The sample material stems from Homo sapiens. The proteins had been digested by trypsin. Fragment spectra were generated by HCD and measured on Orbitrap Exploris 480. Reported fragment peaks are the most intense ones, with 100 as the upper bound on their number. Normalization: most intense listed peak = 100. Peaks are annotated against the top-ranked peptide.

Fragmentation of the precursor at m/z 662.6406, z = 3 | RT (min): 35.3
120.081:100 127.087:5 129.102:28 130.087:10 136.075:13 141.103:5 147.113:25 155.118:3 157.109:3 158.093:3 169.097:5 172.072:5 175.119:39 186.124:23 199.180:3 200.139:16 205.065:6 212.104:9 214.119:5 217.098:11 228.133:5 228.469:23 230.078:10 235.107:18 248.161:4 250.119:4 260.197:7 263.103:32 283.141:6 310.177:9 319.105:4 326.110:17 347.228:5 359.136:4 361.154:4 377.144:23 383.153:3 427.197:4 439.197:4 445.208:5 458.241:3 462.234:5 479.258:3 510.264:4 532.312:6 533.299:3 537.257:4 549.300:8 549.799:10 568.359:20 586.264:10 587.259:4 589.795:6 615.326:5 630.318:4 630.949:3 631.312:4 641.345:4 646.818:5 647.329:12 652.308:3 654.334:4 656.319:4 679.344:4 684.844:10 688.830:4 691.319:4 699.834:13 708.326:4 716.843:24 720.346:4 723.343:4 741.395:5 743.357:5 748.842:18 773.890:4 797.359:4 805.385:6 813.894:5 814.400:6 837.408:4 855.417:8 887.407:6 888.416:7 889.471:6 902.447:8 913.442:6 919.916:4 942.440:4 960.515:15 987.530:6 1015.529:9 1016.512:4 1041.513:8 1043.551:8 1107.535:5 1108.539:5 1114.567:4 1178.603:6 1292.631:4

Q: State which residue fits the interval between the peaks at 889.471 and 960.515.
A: That is a gap of 71.044, so it matches alanine (A) (residue mass 71.037).

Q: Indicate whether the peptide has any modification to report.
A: Affirmative: oxidation on M6 and oxidation on M9.

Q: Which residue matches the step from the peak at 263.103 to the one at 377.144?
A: The difference is 114.041, which corresponds to asparagine (N), residue mass 114.043.

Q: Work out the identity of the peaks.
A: Imm-F = 120.08, y(1)-H2O+ = 129.10, y(1)-NH3+ = 130.09, y(1)+ = 147.11, a(2)+ = 235.11, y(2)+ = 260.20, b(2)+ = 263.10, GM(+15.99)N internal = 319.11, y(3)+ = 347.23, b(3)-H2O+ = 359.14, b(3)+ = 377.14, y(5)+ = 532.31, y(15)+++ = 537.26, y(11)++ = 589.80, y(6)-NH3+ = 630.32, y(12)++ = 646.82, y(6)+ = 647.33, y(14)-CH4SO++ = 716.84, y(13)++ = 720.35, y(14)++ = 748.84, y(15)++ = 805.39, y(8)+ = 889.47, y(17)++ = 919.92, y(9)+ = 960.52, y(10)-CH4SO+ = 1043.55, y(10)+ = 1107.54, y(10)+ iso1 = 1108.54, y(11)+ = 1178.60, y(12)+ = 1292.63

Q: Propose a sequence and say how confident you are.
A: FDNIGM(+15.99)NAM(+15.99)ANKDNASLK
Est. probability: 99%